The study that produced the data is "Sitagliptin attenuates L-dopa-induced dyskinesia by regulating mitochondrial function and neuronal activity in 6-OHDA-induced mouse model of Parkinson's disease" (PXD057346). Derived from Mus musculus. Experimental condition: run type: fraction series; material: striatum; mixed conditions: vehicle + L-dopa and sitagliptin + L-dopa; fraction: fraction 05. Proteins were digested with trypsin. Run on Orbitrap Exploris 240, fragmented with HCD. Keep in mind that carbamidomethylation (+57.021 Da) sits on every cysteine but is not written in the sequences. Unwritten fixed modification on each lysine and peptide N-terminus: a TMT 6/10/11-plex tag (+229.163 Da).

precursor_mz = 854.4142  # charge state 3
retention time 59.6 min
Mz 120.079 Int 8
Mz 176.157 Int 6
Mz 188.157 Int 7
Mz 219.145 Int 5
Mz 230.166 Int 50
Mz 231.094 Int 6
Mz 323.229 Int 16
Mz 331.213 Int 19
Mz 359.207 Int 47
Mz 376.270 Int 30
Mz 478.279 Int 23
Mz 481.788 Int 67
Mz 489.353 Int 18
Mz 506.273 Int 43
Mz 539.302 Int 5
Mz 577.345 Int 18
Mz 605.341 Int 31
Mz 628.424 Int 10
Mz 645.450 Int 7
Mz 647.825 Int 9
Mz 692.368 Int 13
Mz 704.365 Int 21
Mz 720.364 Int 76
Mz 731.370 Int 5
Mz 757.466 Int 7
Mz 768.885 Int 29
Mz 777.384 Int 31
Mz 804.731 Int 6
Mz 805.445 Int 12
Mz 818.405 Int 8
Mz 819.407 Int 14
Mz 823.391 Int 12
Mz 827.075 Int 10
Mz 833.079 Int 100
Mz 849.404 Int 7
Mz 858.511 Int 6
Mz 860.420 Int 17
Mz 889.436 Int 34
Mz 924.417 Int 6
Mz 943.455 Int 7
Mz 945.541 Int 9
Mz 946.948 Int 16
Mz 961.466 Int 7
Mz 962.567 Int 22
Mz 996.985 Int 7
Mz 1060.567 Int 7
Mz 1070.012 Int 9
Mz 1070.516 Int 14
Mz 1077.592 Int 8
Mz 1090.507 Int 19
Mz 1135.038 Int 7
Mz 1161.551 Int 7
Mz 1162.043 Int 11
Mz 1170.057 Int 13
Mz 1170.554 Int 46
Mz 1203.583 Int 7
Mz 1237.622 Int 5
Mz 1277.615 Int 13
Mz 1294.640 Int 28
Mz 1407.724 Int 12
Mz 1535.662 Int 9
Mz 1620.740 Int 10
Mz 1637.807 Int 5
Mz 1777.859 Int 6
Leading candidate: EFVDGM[Oxidation]TELGCDSTERLK (0.99)
Monoisotopic mass: 2560.2555 Da
Precursor error: -13.5 ppm
Intensity explained: 77%
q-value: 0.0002
Protein match: DCN1-like protein 2 (Dcun1d2, Q8BZJ7)
Residues: 121-138
Taxon: Mus musculus
Precursor neutral mass: 2560.221 Da
Assigned peaks:
833.079 precursor-CH4SO 3+
720.364 b4
481.788 y6 2+
230.166 intact tag
359.207 b1
506.273 b2
605.341 b3
777.384 b5
376.270 y1
768.885 y11 2+
1294.640 y9
478.279 a2
962.567 y6
704.365 y10 2+
1090.507 b8-CH4SO
331.213 a1
489.353 y2
577.345 a3
860.420 b6-CH4SO
323.229 y3 2+
819.407 y12 2+
1277.615 y9-NH3
692.368 a4
1407.724 y10
628.424 y3-NH3
945.541 y6-NH3
1535.662 b12-CH4SO
647.825 y9 2+
1077.592 y7
120.079 immonium F
1203.583 b9-CH4SO
757.466 y4-NH3
1060.567 y7-NH3
961.466 b7-CH4SO
645.450 y3
858.511 y5-NH3
924.417 b6
231.094 TE internal
1777.859 y14-CH4SO
1237.622 y8
539.302 y7 2+
1637.807 y12